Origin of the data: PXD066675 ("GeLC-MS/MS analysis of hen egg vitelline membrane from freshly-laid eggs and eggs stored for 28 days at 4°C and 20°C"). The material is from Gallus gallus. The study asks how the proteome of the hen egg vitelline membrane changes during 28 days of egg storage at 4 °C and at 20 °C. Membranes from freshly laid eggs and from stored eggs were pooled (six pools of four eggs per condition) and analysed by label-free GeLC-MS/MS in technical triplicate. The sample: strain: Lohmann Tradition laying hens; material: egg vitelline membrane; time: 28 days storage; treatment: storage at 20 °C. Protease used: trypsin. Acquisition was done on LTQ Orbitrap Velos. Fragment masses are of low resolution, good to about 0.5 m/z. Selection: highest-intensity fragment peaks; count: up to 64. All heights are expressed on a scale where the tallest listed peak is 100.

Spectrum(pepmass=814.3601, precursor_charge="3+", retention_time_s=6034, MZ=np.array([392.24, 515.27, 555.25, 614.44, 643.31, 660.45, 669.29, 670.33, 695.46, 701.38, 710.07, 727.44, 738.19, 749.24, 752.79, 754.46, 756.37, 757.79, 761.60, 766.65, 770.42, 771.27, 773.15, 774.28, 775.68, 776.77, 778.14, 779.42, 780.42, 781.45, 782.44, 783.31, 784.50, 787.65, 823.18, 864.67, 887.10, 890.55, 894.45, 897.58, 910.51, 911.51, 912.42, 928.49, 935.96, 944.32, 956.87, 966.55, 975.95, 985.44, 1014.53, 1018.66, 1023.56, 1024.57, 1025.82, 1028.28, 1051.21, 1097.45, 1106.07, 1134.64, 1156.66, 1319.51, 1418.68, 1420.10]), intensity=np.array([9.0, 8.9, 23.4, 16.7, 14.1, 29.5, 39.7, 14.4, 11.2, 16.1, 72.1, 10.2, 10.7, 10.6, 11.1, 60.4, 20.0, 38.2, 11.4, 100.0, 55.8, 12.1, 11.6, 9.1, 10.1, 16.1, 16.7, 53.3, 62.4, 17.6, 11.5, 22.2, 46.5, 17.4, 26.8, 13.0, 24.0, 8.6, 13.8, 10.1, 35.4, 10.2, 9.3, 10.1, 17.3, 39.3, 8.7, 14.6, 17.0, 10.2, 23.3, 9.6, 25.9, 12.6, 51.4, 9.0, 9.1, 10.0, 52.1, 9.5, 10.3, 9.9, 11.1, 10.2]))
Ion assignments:
  766.65 b12^2+
  710.07 b11^2+
  1025.82 b16^2+
  669.29 y5
  944.32 b15^2+
  910.51 y7
  660.45 b10^2+
  823.18 b13^2+
  1023.56 y8
  887.10 b14^2+
  555.25 y4
  670.33 y5 13C
  643.31 y10^2+
  1024.57 y8 13C
  695.46 b5
  1418.68 b11
  1156.66 b9
  911.51 y7 13C
  1319.51 b10
  392.24 y3
Match: RFDFEGDC(+57.02)EYVLIQNYC(+57.02)GR
Confidence in the match: almost certain, 99%
Molecular formula: C106H153N29O34S2 | Precursor mass error: +0.3 ppm | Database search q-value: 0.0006 | Protein's organism: Gallus gallus | Measured neutral mass: 2440.058 Da